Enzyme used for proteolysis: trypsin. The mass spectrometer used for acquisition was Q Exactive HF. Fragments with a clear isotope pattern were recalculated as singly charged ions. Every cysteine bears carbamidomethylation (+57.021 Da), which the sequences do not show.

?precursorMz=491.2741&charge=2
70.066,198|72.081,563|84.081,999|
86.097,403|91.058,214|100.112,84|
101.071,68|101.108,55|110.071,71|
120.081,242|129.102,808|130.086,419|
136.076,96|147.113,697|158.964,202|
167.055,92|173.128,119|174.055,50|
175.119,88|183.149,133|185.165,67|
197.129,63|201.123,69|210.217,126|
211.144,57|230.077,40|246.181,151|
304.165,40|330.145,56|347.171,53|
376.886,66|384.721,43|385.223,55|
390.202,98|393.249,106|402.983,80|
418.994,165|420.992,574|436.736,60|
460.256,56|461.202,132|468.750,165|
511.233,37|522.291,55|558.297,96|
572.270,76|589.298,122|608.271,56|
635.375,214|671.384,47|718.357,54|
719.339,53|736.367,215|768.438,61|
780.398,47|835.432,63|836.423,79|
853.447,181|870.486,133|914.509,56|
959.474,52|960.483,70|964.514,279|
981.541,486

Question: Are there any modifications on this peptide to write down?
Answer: Yes, as follows: dioxidation on W2.

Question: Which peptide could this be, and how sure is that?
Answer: KW(diox)IEFVK (0.90)

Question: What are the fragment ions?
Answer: imm(V) 72.081, imm(K-NH3) 84.081, imm(L/I) 86.097, a1 101.108, imm(F) 120.081, y1-H2O 129.102, y1-NH3 130.086, y1 147.113, y2 246.181, b2-NH3 330.145, b2 347.171, internal IEF 390.202, y3 393.249, b3 460.256, internal W(diox)IE 461.202, y4 522.291, b4-NH3 572.270, b4 589.298, internal W(diox)IEF 608.271, y5 635.375, b5-H2O 718.357, b5-NH3 719.339, b5 736.367, b6 835.432, y6-NH3 836.423, y6 853.447, parent 981.541